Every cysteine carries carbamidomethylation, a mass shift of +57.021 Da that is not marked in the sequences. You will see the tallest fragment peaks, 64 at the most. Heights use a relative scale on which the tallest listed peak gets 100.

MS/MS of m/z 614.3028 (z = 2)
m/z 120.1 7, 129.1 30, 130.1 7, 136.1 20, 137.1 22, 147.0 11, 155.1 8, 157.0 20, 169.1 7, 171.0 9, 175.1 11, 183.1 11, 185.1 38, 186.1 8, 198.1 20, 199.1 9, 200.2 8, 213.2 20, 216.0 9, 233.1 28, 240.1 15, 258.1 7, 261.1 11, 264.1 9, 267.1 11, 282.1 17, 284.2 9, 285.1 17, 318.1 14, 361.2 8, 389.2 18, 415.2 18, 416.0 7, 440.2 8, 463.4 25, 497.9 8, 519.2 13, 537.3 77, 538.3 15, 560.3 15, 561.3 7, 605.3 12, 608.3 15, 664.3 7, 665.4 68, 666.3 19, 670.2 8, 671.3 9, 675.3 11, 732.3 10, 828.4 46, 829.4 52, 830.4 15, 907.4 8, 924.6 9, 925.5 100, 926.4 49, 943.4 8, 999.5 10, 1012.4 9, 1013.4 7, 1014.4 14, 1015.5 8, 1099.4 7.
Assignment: GASSPYGAPGTPR[Label:13C(6)15N(4)] [confident, 99%]
Modified residues: a heavy SILAC label on R13; Precursor error: -0.7 ppm; Bond coverage: 10 of 12; Protein: Telomere-associated protein RIF1 (RIF1, Q5UIP0); Taxon: Homo sapiens
Annotation: 129.1: b2, 136.1: imm. Y, 185.1: y1, 198.1: b3-H2O, 216.0: b3, 264.1: y2-H2O, 282.1: y2, 285.1: b4-H2O, 440.2: y4, 463.4: y9++, 519.2: y5-H2O, 537.3: y5, 538.3: y5 isotope, 605.3: precursor-H2O++, 608.3: y6, 665.4: y7, 666.3: y7 isotope, 828.4: y8, 907.4: y9-H2O, 925.5: y9, 926.4: y9 isotope, 1012.4: y10, 1013.4: y10 isotope, 1099.4: y11

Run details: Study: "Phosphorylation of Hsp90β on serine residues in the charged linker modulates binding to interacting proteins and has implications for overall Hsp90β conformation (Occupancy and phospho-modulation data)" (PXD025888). The biological material was derived from Homo sapiens. The peptides were measured on Orbitrap Fusion. Fragment tolerance: 0.5 m/z.